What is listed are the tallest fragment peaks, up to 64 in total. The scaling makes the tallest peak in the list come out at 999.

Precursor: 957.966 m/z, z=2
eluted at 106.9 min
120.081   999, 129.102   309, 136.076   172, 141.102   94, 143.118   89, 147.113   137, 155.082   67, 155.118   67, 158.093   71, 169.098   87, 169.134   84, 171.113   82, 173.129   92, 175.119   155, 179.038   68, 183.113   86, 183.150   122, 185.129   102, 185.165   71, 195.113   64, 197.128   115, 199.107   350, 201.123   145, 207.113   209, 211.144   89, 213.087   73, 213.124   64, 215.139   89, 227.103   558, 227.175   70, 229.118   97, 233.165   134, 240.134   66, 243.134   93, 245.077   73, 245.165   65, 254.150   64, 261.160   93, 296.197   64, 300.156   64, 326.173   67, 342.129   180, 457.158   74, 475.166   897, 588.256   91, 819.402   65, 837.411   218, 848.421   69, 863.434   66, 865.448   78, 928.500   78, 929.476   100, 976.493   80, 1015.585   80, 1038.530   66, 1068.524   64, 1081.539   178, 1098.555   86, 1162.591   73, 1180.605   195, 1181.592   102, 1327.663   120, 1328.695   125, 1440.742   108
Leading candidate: LFGFKEDPFVFIPEDD, highly likely, 90%
Modified residues: none
Explained intensity: 39%
Protein match: RNA cytosine C(5)-methyltransferase NSUN2 (NSUN2, Q08J23)
Residues: 512-527
Species: Homo sapiens
Observed mass: 1913.917 Da
Order not shown by the fragments: L1-F2, G3-D7, P8-F9, P13-D16
Peak annotations: 120.08 = immonium F; 475.17 = y4; 837.41 = b7; 1180.61 = b10; 342.13 = EDP internal; 1081.54 = b9; 233.17 = a2; 1327.66 = b11; 1440.74 = b12; 261.16 = b2; 588.26 = y5; 457.16 = y4-H2O; 1162.59 = b10-H2O; 819.40 = b7-H2O

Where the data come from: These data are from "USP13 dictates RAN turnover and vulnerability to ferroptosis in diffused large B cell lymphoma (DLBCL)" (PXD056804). Sample species: Homo sapiens. Proteins were cut into peptides with trypsin. Tandem mass spectra were obtained on Q Exactive by means of HCD fragmentation.